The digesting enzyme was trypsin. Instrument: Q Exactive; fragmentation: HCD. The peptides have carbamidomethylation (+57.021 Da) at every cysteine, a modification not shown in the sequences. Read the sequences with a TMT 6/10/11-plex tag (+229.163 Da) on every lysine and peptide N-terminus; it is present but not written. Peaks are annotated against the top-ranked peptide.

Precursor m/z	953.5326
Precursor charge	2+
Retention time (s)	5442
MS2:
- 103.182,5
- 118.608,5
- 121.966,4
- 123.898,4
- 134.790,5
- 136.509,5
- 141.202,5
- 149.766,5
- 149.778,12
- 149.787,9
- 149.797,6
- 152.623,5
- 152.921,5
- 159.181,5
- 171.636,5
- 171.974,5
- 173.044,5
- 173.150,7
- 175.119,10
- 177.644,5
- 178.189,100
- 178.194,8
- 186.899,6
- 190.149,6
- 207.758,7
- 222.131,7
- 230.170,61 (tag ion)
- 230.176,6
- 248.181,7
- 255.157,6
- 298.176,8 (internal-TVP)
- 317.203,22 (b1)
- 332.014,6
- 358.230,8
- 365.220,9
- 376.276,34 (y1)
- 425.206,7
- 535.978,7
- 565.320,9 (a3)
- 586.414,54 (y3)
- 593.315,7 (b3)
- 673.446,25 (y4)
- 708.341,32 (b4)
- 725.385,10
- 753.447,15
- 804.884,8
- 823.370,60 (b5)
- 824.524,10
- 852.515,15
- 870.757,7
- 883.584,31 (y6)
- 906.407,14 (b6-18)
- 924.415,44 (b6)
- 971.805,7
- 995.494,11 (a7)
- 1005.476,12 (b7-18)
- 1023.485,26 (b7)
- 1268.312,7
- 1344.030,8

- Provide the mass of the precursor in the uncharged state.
  From (m/z − 1.00728) × 2 we get 1905.051 Da.

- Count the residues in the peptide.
  The peptide is 13 residues long.

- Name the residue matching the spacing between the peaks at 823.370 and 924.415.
  The two peaks differ by 101.045; this matches threonine (T), residue mass 101.048.

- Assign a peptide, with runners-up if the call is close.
  SFEDDTVPLSPLK
Conf.: 0.99

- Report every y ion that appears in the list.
  y1, y3, y4 and y6.